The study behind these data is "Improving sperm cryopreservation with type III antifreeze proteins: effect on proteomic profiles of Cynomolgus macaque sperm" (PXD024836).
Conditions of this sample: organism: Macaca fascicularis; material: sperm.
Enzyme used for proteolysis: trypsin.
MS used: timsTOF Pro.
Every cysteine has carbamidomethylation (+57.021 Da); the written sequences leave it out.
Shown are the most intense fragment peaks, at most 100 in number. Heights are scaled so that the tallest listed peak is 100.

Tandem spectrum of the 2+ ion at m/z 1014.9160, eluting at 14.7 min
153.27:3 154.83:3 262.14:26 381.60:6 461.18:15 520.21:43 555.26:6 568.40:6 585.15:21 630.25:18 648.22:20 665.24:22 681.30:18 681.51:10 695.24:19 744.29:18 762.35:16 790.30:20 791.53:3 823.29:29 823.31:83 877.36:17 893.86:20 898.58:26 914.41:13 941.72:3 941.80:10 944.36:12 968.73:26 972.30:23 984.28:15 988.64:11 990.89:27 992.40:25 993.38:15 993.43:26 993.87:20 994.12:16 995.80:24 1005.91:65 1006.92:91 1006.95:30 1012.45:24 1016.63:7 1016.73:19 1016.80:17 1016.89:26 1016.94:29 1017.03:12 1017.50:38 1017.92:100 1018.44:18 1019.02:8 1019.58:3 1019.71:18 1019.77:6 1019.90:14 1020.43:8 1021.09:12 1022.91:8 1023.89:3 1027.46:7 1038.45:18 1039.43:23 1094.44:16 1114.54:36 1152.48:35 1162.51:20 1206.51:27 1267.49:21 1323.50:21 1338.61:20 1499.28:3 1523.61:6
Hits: {"DKGCSTLDDTIGTCNDEK": "90%"}
Chemical formula: C78H129N23O36S2; Calculated mass: 2027.8412 Da; Mass error: -11.7 ppm; Intensity explained: 23%; Backbone bonds with an ion: 6 of 17; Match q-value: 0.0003; Measured neutral mass: 2027.817 Da; Order taken from the database: D1-C4, S5-L7, T10-I11, G12-T13, C14-K18
Peak identities:
m/z 823.31: y7
m/z 1005.91: precursor-H2O^2
m/z 1152.48: y10
m/z 1206.51: b11
m/z 992.40: b9
m/z 665.24: y5
m/z 1267.49: y11
m/z 648.22: y5-NH3
m/z 877.36: b8
m/z 762.35: b7
m/z 461.18: b4
m/z 1020.43: y9-NH3